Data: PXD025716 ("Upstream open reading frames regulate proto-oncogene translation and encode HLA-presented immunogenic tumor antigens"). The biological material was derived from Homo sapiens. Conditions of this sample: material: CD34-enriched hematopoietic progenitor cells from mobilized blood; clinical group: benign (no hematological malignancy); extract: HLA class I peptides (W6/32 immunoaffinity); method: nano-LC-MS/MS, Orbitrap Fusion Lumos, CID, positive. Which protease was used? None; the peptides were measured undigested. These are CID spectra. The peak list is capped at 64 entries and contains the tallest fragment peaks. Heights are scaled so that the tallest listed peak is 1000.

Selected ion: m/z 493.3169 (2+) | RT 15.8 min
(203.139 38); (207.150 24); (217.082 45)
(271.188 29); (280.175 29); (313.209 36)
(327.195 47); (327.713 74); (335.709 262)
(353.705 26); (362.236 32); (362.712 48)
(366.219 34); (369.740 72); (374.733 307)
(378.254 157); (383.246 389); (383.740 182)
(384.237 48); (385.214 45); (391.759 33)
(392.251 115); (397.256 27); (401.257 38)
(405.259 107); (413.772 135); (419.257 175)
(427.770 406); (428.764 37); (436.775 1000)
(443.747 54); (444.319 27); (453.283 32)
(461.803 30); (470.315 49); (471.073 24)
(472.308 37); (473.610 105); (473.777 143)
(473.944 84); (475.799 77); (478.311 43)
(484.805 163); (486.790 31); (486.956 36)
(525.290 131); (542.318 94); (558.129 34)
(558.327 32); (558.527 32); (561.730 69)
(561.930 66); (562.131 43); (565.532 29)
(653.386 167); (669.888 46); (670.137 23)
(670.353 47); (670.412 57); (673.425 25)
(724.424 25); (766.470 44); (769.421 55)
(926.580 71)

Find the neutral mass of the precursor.
984.619 Da, i.e. (m/z − 1.00728) × 2.

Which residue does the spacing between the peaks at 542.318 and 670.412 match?
Observed 128.094, residue mass 128.095, matched to lysine (K).

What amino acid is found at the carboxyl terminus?
L/I, leucine or isoleucine.

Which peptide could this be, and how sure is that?
RRSAAKIAL, secure

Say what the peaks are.
  203.139 y2
  313.209 b2
  327.195 b6-NH3++
  335.709 b6++
  383.246 b7-H2O++
  383.740 b7-NH3++
  392.251 b7++
  419.257 b8-NH3++
  427.770 b8++
  444.319 y4
  484.805 prec-NH3++
  525.290 b5-NH3
  542.318 b5
  653.386 b6-NH3
  670.412 b6
  673.425 y7
  766.470 b7-NH3

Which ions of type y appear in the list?
y2, y4 and y7.